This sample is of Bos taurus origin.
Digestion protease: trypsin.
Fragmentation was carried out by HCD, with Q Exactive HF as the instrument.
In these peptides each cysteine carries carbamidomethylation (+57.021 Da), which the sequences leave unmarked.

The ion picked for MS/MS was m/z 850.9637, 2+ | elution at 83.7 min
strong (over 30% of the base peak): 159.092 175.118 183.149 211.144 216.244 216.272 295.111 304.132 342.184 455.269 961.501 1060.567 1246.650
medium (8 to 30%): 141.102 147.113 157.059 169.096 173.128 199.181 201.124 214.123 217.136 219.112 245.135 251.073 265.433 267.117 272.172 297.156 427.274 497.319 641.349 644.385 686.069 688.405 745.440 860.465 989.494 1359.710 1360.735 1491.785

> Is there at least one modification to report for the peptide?
None.

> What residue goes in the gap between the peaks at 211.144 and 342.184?
It works out to 131.040, which fits methionine (M) (residue mass 131.040).

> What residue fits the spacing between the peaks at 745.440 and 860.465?
Measured gap 115.025 versus residue mass 115.027: a match to aspartate (D).

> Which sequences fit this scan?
{"PLMIWVTDTFPKPR": 0.99}

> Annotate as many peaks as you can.
Imm-W at 159.092, internal-VT-CO at 173.128, y1+ at 175.118, a2+ at 183.149, internal-VT at 201.124, b2+ at 211.144, y2+ at 272.172, b3+ at 342.184, a4+ at 427.274, b4+ at 455.269, y4+ at 497.319, b5+ at 641.349, y5+ at 644.385, y6+ at 745.440, y7+ at 860.465, y8+ at 961.501, y9+ at 1060.567, y10+ at 1246.650

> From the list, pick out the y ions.
y1, y2, y4, y5, y6, y7, y8, y9 and y10.